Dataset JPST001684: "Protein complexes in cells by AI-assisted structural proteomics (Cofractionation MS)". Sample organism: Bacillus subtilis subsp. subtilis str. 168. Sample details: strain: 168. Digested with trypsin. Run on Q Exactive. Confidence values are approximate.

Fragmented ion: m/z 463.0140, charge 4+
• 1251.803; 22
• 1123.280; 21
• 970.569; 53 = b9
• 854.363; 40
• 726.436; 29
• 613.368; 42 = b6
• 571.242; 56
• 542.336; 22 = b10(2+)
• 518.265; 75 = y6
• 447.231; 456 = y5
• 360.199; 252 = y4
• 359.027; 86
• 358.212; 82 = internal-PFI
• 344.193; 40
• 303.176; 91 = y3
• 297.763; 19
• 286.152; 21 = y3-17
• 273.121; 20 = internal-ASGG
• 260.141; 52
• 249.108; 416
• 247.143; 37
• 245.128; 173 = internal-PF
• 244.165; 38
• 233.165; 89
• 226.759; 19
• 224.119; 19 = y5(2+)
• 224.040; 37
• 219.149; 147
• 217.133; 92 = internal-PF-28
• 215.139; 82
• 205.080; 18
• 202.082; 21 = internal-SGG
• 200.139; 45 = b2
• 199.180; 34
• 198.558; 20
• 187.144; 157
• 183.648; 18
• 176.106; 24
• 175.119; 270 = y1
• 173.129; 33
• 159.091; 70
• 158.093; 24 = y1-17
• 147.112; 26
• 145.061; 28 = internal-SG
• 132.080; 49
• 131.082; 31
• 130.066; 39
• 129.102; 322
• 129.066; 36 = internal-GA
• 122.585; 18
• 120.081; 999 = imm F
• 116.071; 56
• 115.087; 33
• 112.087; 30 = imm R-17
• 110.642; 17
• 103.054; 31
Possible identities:
* AKADKVPFIIFTASGGAR, probability 99%
Molecular formula: C85H137N23O23 | Monoisotopic mass: 1848.0258 Da | Bond coverage: 9 of 17 | Protein: Acetyl-coenzyme A carboxylase carboxyl transferase subunit beta (accD, C0SP93) | Protein positions: 151-168 | Organism: Bacillus subtilis | Residues whose order the peaks leave open: A1-K2, A3-V6, P7-I9, F11-T12, G16-A17